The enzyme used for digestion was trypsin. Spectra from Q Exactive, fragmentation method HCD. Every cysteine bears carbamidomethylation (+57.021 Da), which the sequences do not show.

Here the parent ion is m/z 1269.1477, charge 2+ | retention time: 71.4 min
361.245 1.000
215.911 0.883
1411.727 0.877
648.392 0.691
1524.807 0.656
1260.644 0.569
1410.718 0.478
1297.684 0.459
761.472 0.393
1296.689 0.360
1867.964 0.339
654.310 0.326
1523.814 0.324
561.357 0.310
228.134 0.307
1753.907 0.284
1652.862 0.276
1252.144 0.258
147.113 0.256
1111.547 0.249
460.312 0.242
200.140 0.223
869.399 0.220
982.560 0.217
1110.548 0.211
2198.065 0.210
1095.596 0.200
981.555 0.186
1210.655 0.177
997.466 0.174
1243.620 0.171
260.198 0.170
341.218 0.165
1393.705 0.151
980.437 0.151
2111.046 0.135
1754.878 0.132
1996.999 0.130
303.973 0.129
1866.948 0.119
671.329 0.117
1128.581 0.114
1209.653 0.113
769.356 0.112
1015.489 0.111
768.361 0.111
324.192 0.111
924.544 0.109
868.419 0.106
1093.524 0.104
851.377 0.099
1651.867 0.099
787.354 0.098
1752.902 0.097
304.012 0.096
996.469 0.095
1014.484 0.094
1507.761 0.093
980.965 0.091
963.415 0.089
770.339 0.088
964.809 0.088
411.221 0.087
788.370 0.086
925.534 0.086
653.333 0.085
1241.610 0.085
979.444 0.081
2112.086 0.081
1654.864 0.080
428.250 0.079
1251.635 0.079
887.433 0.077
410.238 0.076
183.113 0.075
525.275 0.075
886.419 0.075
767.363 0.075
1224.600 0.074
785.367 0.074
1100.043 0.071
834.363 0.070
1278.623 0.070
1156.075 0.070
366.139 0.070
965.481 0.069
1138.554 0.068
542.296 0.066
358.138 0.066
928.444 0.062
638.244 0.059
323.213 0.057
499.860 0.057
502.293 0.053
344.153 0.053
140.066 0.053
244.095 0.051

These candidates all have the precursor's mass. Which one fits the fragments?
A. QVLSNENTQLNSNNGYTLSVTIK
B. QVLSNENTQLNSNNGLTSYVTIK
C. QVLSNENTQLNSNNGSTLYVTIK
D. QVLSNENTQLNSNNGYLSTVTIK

The answer is QVLSNENTQLNSNNGYLSTVTIK, option D. Matched b and y ions per candidate: 24 for A, 23 for B, 23 for C and 26 for D.

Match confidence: firm
Peak labels:
y1	147.11
y2	260.20
y3	361.25
y4	460.31
y5	561.36
y6	648.39
y7	761.47
y8	924.54
y9	981.56
y10	1095.60
y11	1209.65
y12	1296.69
y13	1410.72
y14	1523.81
y15	1651.87
y16	1752.90
y17	1866.95
b2	228.13
b3	341.22
b4	428.25
b5	542.30
b6	671.33
b7	785.37
b8	886.42
b9	1014.48
b11	1241.61
y13-NH3	1393.71
b3-H2O	323.21
b3-NH3	324.19
b4-H2O	410.24
b4-NH3	411.22
b5-NH3	525.28
b6-H2O	653.33
b6-NH3	654.31
b7-H2O	767.36
b7-NH3	768.36
b8-H2O	868.42
b8-NH3	869.40
b9-H2O	996.47
b9-NH3	997.47
b10-NH3	1110.55
b11-NH3	1224.60
a2	200.14
prec-NH3++	1260.64
NE internal	244.10
NEN internal	358.14
y9 isotope	982.56
b9 isotope	1015.49
b10-NH3 isotope	1111.55
y12 isotope	1297.68